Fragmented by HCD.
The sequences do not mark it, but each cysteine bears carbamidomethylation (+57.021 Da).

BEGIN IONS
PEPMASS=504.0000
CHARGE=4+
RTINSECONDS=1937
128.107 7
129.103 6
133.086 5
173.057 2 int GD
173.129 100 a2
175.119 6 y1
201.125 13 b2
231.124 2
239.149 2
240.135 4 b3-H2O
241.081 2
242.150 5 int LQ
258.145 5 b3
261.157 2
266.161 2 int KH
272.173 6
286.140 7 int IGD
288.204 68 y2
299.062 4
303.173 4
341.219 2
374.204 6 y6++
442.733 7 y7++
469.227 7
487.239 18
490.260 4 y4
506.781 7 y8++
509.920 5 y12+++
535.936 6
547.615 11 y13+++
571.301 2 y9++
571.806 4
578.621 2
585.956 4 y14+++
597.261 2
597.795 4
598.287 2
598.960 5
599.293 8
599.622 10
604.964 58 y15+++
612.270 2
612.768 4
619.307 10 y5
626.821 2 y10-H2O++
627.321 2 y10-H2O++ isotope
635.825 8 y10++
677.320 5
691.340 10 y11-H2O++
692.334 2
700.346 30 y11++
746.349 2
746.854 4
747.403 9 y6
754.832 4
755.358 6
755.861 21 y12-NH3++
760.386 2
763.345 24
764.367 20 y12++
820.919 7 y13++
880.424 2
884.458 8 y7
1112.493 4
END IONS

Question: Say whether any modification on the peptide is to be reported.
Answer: No.

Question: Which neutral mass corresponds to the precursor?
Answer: Result 2011.971 Da; calc: (m/z − 1.00728) × 4.

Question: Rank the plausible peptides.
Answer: SIGDLQEEEKHKESDLR
Reliability: fairly confident, 90%

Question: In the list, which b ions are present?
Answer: b2 and b3.

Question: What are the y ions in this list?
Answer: y1, y2, y4, y5, y6, y7, y8, y9, y10, y11, y12, y13, y14 and y15.

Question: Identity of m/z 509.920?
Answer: The m/z 509.920 peak is y12+++, meaning the last 12 residues (QEEEKHKESDLR), charge 3+.

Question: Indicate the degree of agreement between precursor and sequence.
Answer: From the calculated m/z, 504.0025, an error of -5.0 ppm follows.